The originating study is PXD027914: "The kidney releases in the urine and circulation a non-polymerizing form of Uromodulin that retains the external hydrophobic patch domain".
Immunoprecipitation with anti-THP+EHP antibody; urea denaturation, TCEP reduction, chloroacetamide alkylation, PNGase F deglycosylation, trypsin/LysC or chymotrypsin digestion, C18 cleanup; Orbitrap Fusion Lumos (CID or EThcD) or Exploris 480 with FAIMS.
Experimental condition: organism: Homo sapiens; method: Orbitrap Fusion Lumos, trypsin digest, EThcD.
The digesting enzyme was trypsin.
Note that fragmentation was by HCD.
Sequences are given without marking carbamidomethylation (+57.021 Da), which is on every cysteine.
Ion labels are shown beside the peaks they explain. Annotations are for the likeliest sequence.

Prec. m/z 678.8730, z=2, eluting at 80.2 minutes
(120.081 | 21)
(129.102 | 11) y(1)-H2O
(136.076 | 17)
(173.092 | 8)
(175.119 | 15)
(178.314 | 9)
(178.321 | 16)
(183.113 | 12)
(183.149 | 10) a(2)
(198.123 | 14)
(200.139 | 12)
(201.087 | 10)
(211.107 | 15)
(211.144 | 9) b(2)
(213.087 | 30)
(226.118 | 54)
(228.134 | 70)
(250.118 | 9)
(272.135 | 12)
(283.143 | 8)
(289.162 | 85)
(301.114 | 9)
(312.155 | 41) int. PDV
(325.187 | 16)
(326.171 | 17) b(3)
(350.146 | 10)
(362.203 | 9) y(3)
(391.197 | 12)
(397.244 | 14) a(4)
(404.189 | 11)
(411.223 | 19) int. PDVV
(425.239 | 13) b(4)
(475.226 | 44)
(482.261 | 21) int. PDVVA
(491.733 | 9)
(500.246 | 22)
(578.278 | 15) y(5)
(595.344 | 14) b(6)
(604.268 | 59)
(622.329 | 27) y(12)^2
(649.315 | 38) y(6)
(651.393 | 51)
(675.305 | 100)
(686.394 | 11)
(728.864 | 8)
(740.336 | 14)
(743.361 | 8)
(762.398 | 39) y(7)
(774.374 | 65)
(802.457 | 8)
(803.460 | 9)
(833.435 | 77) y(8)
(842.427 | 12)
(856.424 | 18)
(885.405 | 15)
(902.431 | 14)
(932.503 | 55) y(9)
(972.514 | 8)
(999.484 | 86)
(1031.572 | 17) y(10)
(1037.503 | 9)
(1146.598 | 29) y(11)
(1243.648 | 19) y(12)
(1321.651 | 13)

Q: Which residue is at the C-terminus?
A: It is lysine (K).

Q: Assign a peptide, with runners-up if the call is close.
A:
* IPDVVAIASENTK (prob. 0.99)

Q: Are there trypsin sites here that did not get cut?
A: It has none.

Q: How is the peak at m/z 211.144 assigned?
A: What appears at m/z 211.144 is b(2), namely the first 2 residues (IP), charge 1+.

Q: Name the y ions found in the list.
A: y3, y5, y6, y7, y8, y9, y10, y11 and y12.